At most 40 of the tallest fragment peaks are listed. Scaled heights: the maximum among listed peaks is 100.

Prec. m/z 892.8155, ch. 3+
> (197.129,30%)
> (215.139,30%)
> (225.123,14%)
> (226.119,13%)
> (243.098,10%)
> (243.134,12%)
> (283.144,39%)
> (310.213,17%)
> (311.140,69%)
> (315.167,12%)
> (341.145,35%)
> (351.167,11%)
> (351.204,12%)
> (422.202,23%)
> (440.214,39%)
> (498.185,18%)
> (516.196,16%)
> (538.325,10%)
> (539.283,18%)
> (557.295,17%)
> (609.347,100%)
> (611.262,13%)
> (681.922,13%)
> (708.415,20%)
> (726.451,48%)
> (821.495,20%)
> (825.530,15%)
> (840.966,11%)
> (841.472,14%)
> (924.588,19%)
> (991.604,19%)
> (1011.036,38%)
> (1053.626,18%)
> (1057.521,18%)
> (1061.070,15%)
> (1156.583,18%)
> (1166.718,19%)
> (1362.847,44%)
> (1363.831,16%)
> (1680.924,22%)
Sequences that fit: {"ELGSAVVPQDPLNW(+31.99)FGILVPHSLR": "very weak, 35%", "other": "moderate, 65%"}
Neutral mass: 2675.425 Da
Labelled peaks: 215.139 a2, 225.123 b2-H2O, 243.134 b2, 310.213 int LVP, 315.167 int GSAV, 341.145 int PQD, 440.214 b5-H2O, 539.283 b6-H2O, 557.295 b6, 609.347 y5, 708.415 y6, 821.495 y7, 840.966 y14^2, 841.472 y14^2 iso1, 991.604 y9, 1011.036 y17^2, 1680.924 y14

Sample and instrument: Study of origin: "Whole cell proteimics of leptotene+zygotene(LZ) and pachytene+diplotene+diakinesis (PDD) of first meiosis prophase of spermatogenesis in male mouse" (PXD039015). Sample organism: Mus musculus. The digestion used trypsin. Fragmentation by HCD; spectra measured on Q Exactive Plus.